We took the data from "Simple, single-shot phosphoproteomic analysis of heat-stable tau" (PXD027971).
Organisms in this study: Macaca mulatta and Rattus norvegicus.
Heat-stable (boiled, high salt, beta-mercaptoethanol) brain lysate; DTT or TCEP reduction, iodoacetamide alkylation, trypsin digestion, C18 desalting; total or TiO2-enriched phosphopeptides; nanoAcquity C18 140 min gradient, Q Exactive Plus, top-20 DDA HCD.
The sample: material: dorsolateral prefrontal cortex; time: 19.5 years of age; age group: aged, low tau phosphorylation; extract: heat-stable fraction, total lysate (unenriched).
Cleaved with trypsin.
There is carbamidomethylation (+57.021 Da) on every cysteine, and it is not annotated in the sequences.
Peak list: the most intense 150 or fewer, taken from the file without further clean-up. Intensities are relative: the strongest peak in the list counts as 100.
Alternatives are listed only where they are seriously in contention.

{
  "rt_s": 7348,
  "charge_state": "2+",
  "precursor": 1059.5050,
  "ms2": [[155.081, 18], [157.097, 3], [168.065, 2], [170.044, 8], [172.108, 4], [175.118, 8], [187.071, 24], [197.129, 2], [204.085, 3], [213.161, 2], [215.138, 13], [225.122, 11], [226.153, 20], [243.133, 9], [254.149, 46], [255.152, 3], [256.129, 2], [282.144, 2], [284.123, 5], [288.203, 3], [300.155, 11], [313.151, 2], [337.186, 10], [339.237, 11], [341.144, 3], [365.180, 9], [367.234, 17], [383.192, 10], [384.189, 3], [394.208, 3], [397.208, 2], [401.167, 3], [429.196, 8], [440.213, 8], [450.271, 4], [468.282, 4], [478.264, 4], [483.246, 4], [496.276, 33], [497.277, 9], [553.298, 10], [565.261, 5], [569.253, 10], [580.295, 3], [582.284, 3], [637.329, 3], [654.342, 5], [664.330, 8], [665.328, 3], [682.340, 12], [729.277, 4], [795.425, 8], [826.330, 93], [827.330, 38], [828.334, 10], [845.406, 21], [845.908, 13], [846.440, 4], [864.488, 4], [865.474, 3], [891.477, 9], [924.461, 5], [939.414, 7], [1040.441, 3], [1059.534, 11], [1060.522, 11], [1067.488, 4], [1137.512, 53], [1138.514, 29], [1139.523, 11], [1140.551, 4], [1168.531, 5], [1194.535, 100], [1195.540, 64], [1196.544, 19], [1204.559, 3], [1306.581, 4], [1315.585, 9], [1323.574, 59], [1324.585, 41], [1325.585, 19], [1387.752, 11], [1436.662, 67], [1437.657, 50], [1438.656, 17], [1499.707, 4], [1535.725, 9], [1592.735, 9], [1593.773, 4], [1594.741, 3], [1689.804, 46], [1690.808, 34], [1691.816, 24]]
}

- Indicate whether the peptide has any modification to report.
  Negative.

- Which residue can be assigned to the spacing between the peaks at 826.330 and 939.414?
  Peak-to-peak difference 113.084; matches leucine or isoleucine (L/I), residue mass 113.084.

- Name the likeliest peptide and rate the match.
  1) ELGEPGVLEGPTLPCCYAR (high)

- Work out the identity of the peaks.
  {"155.08": "PG internal", "157.10": "GV internal", "175.12": "y1", "187.07": "GE internal", "213.16": "VL internal", "215.14": "a2", "225.12": "b2-18", "243.13": "b2", "254.15": "PGV internal", "255.15": "PGV internal 13C", "256.13": "GPT internal", "282.14": "b3-18", "284.12": "GEP internal", "300.16": "b3", "341.14": "GEPG internal", "367.23": "PGVL internal", "383.19": "EPGV internal", "397.21": "LGEP internal", "429.20": "b4", "496.28": "PGVLE internal", "497.28": "PGVLE internal 13C", "553.30": "PGVLEG internal", "565.26": "b6-18", "569.25": "y4", "654.34": "a7", "664.33": "b7-18", "665.33": "b7-18 13C", "682.34": "b7", "729.28": "y5", "795.43": "b8", "826.33": "y6", "827.33": "y6 13C", "828.33": "y6 13C2", "845.41": "y15(2+)", "845.91": "y15(2+) 13C", "924.46": "b9", "939.41": "y7", "1137.51": "y9", "1138.51": "y9 13C", "1139.52": "y9 13C2", "1194.54": "y10", "1195.54": "y10 13C", "1196.54": "y10 13C2", "1323.57": "y11", "1324.59": "y11 13C", "1325.59": "y11 13C2", "1436.66": "y12", "1437.66": "y12 13C", "1438.66": "y12 13C2", "1535.73": "y13", "1592.74": "y14", "1689.80": "y15", "1690.81": "y15 13C", "1691.82": "y15 13C2"}

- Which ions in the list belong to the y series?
  y1, y4, y5, y6, y7, y9, y10, y11, y12, y13, y14 and y15.

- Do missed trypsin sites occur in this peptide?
  Zero.

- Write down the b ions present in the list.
  b2, b3, b4, b7, b8 and b9.